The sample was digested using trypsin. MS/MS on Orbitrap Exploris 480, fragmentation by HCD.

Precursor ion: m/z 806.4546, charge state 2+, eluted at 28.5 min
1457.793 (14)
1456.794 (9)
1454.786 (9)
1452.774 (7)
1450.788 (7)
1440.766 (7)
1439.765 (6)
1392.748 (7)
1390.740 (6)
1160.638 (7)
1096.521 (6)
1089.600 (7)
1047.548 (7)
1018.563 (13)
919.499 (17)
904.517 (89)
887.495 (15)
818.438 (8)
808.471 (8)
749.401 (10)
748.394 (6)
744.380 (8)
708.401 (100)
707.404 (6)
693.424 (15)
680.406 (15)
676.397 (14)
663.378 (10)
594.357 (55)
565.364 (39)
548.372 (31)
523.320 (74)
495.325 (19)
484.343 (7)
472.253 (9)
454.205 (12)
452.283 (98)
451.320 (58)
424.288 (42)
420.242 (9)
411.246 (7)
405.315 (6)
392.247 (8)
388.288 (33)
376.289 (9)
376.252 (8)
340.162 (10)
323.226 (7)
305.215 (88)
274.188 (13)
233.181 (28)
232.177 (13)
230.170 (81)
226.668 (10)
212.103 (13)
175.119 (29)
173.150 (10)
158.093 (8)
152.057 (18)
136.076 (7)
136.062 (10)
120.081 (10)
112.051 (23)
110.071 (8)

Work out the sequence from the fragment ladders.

The precursor is at m/z 806.4546, its charge is 2+, and its neutral mass is 1610.895 Da.

Here is the y series, read from the C-terminus and starting from water plus a proton (19.018):
y1 451.320: +432.302 = K(+304.21)
y2 565.364: +114.044 = N
y3 693.424: +128.060 = Q
y5 904.517: +211.093 = a gap consistent with N + P
y6 1018.563: +114.046 = N
y7 1089.600: +71.037 = A
y8 1160.638: +71.038 = A
Between the last y ion and the whole peptide (MH+): 451.26 = F with the terminal +304.21

Here is the b series, read from the N-terminus and starting from a proton (1.007):
b1 452.283: +451.276 = F with the terminal +304.21
b2 523.320: +71.037 = A
b3 594.357: +71.037 = A
b4 708.401: +114.044 = N
b6 919.499: +211.098 = a gap consistent with N + P
b7 1047.548: +128.049 = Q
Taking water and the last b ion from MH+ leaves 546.34 = a gap consistent with K(+304.21) + N

These singly charged ions give only part of the sequence: (tmtpro)-FAAN(211.098 Da)QNK(tmtpro).

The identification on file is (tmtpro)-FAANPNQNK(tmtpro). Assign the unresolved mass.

211.098 = PN (calculated 211.096)
The peptide's calculated mass is 1610.903 Da.

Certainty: 99%
Identified fragments: b4 = 708.401, b1 = 452.283, y5 = 904.517, cleaved tag = 305.215, b2 = 523.320, y1 = 451.320, b3 = 594.357, a1 = 424.288, y2 = 565.364, a2 = 495.325, b6 = 919.499, y5-NH3 = 887.495, a4 = 680.406, y3 = 693.424, y3-NH3 = 676.397, int NP = 212.103, y6 = 1018.563, int NPNQ = 454.205, int PNQ = 340.162, imm F = 120.081, y8 = 1160.638, b7 = 1047.548, y7 = 1089.600